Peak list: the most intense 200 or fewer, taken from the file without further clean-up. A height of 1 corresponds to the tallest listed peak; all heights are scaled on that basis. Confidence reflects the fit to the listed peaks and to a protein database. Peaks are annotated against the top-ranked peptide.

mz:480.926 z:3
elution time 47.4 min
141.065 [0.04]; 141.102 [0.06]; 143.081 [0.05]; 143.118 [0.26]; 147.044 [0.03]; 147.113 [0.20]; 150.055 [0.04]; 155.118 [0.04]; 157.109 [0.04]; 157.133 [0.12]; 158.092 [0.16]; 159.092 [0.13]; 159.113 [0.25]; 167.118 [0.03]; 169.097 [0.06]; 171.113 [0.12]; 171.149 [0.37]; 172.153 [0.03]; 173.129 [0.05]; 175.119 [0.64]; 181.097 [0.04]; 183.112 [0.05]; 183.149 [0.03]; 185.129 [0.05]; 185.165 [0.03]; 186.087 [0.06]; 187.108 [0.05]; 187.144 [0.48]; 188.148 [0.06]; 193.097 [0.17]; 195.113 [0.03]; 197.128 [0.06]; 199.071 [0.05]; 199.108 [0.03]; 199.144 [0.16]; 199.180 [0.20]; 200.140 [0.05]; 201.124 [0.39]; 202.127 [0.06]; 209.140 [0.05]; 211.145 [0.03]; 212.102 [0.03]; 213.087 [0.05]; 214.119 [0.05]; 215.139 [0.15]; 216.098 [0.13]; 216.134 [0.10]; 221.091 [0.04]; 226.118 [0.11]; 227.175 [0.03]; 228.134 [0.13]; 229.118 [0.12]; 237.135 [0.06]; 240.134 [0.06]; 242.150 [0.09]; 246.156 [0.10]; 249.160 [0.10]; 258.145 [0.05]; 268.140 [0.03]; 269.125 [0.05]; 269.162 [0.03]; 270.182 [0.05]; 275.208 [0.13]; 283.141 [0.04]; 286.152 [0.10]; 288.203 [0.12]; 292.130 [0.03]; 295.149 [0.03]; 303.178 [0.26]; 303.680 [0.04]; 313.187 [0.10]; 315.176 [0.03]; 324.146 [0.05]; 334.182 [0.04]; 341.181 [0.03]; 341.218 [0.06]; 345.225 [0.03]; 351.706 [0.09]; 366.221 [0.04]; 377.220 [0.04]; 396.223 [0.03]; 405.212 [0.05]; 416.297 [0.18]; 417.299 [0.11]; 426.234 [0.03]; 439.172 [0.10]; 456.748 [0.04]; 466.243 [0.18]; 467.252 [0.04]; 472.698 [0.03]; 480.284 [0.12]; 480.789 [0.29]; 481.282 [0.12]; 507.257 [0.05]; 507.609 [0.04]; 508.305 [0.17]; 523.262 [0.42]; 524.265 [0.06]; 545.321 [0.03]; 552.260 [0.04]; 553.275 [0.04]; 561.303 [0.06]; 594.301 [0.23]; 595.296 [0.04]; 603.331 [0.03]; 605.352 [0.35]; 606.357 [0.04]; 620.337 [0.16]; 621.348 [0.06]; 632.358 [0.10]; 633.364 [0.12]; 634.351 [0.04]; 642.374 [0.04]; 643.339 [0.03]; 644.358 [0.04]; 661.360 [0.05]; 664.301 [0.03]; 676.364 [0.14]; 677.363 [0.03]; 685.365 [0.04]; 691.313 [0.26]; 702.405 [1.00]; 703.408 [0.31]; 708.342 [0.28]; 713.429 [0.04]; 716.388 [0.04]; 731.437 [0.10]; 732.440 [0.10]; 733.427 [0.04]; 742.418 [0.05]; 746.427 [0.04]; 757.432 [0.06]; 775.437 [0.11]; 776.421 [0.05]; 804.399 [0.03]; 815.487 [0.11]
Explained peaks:
175.119 y_1 +R
303.178 y_2 +Q
466.243 y_3 +Y
523.262 y_4 +G
594.301 y_5 +A
708.342 y_6 +N
216.134 b_2 +SK
620.337 b_6
733.427 b_7 +L
157.109 y_1-H2O
158.092 y_1-NH3
286.152 y_2-NH3
691.313 y_6-NH3
804.399 y_7-NH3
199.108 b_2-NH3
269.162 b_3-H2O
242.150 AIG internal
292.130 AGY internal
405.212 AIGY internal
524.265 y_4 isotope
Call: SKAIGYLNAGYQR (very strong, 99%)
Modifications: none
Explained intensity: 23%
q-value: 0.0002
Protein: Alpha-2-macroglobulin (A2M, F6QAD8)
Neutral mass: 1439.756 Da

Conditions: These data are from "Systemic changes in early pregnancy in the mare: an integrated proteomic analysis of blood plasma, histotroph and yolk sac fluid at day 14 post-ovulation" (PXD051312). Sample organism: Equus caballus. Cleavage enzyme: trypsin. Fragmentation | HCD.